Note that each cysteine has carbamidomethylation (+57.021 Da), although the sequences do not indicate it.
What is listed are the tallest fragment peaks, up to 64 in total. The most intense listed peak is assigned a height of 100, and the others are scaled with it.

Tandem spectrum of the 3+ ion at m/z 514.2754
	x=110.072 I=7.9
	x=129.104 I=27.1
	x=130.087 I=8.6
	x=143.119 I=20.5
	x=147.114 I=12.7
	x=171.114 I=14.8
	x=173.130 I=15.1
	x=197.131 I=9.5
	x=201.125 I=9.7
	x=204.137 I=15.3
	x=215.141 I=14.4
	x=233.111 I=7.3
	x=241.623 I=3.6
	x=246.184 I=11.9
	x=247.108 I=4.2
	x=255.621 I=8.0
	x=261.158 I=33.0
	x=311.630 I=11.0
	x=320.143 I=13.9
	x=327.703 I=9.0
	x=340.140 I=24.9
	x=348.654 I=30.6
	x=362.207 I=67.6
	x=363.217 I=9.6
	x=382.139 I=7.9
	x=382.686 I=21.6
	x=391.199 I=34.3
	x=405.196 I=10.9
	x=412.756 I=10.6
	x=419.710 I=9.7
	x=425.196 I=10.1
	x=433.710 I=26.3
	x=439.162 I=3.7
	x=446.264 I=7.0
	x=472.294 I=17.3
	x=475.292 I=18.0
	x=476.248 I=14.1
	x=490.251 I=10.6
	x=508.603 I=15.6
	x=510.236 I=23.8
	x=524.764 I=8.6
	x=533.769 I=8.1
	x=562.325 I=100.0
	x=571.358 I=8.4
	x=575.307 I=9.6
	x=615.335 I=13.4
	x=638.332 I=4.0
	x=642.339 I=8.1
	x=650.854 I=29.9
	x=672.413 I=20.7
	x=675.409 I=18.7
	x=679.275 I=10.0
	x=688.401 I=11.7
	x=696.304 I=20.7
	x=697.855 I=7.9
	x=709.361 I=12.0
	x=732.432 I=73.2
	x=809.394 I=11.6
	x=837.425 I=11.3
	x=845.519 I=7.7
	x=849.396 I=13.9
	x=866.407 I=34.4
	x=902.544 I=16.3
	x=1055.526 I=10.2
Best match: KEDHEGLGISITGGK
ID confidence: 99%
Modified residues: none
Mass error: +9.8 ppm
Bond coverage: 12 of 14
Source protein: Golgi-associated PDZ and coiled-coil motif-containing protein (GOPC, Q9HD26)
Observed mass: 1539.804 Da
Order taken from the database: K1-E2, D3-H4
Peak identities: 110.072 (immonium H), 129.104 (y1-H2O), 130.087 (y1-NH3), 143.119 (internal-GL-CO), 147.114 (y1), 171.114 (internal-GL), 173.130 (internal-IS-CO), 197.131 (internal-IT-H2O), 201.125 (internal-IS), 204.137 (y2), 215.141 (internal-IT), 247.108 (b4-NH3²⁺), 255.621 (b4²⁺), 261.158 (y3), 311.630 (b5-NH3²⁺), 320.143 (b5²⁺), 340.140 (b6-NH3²⁺), 348.654 (b6²⁺), 362.207 (y4), 382.139 (internal-EDH), 405.196 (b7²⁺), 425.196 (b8-NH3²⁺), 433.710 (b8²⁺), 439.162 (internal-DHEG), 475.292 (y5), 490.251 (b9²⁺), 508.603 (p-NH3³⁺), 510.236 (b4), 524.764 (b10-H2O²⁺), 533.769 (b10²⁺), 562.325 (y6), 642.339 (y13²⁺), 675.409 (y7), 679.275 (b6-NH3), 696.304 (b6), 697.855 (b14²⁺), 732.432 (y8), 809.394 (b7), 845.519 (y9), 866.407 (b8), 902.544 (y10)

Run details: Origin (species): Homo sapiens. Fragment ions were generated by HCD.